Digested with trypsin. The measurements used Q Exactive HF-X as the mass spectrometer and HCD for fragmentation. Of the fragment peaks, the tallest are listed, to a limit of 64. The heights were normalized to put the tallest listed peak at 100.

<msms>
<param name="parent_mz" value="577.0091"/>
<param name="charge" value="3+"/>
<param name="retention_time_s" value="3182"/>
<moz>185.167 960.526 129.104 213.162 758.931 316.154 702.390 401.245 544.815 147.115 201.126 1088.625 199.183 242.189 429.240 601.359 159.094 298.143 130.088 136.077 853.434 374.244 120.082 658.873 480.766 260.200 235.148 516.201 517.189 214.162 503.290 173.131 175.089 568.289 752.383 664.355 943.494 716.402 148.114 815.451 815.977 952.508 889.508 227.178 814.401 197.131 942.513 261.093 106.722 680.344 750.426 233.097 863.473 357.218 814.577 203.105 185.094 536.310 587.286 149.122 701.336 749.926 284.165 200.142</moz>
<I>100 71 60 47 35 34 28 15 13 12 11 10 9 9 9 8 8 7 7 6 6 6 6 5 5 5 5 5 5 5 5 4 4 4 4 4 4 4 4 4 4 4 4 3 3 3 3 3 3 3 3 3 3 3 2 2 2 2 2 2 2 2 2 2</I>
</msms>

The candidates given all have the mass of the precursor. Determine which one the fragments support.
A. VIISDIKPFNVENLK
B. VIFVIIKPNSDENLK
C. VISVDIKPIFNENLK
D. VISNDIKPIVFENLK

It's A: VIISDIKPFNVENLK.

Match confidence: 99%
Fragment ions:
  185.167 a2
  960.526 y8
  129.104 y1-H2O
  213.162 b2
  758.931 y13(2+)
  316.154 internal ISD
  702.390 y12(2+)
  544.815 y9(2+)
  147.115 y1
  201.126 internal IS
  1088.625 y9
  199.183 internal II-CO
  242.189 y2-H2O
  429.240 internal IISD
  601.359 y10(2+)
  298.143 internal ISD-H2O
  130.088 y1-NH3
  374.244 y3
  120.082 immonium F
  658.873 y11(2+)
  480.766 y8(2+)
  260.200 y2
  503.290 y4
  173.131 internal IS-CO
  943.494 y8-NH3
  716.402 y6
  227.178 internal II
  942.513 y8-H2O
  750.426 y13-NH3(2+)
  863.473 y7
  357.218 y3-NH3
  587.286 internal PFNVE
  701.336 internal PFNVEN
  749.926 y13-H2O(2+)